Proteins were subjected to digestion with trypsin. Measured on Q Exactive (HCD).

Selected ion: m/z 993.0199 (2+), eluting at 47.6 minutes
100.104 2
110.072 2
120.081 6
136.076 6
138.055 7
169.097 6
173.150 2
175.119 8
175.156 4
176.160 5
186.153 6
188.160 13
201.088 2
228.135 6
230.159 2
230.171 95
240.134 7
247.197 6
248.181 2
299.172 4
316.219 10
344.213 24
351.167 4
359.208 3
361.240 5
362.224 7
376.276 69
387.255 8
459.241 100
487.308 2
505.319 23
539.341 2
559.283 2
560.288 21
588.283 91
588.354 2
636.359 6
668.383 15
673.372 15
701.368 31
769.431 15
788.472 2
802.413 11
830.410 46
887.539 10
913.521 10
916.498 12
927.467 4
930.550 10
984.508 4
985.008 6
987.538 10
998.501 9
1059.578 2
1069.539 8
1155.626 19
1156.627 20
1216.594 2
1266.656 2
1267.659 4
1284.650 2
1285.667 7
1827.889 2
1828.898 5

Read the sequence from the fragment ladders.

Precursor (2+) at m/z 993.0199: neutral mass 1984.025 Da.

With water plus a proton (19.018) as the starting point, the y ladder from the C-terminus reads:
y1 376.276: +357.258 = K(+229.16)
y2 505.319: +129.043 = E
y3 668.383: +163.064 = Y
y4 769.431: +101.048 = T
y5 916.498: +147.067 = F
y6 987.538: +71.040 = A
y8 1155.626: +168.088 = a gap (could be A + P, in either order)
Remaining mass between the last y ion and MH+: 829.41 = a gap, left open

The b-ion series, read from the N-terminus, with a start of 1.007 (one proton):
b1 344.213: +343.206 = N with the terminal +229.16
b2 459.241: +115.028 = D
b3 588.283: +129.042 = E
b4 701.368: +113.085 = L/I
b5 830.410: +129.042 = E
b6 927.467: +97.057 = P
b7 998.501: +71.034 = A
b8 1069.539: +71.038 = A

Peptide: [TMT6plex]-NDEIEPAAFTYEK[TMT6plex] | calculated mass: 1984.020 Da. The masses do not tell L from I, so that choice is not read from the ladders.

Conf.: 0.99
Fragment matches: F immonium = 120.081; Y immonium = 136.076; internal PA = 169.097; intact tag = 230.171; internal PAA = 240.134; a1 = 316.219; b1 = 344.213; y1 = 376.276; b2 = 459.241; y2-H2O = 487.308; y2 = 505.319; a3 = 560.288; b3 = 588.283; y3 = 668.383; a4 = 673.372; b4 = 701.368; y4 = 769.431; a5 = 802.413; b5 = 830.410; y5 = 916.498; b6 = 927.467; precursor-NH3^2 = 984.508; precursor-NH3^2 iso1 = 985.008; y6 = 987.538; b7 = 998.501; b8 = 1069.539; y8 = 1155.626; y8 iso1 = 1156.627; y9-H2O = 1266.656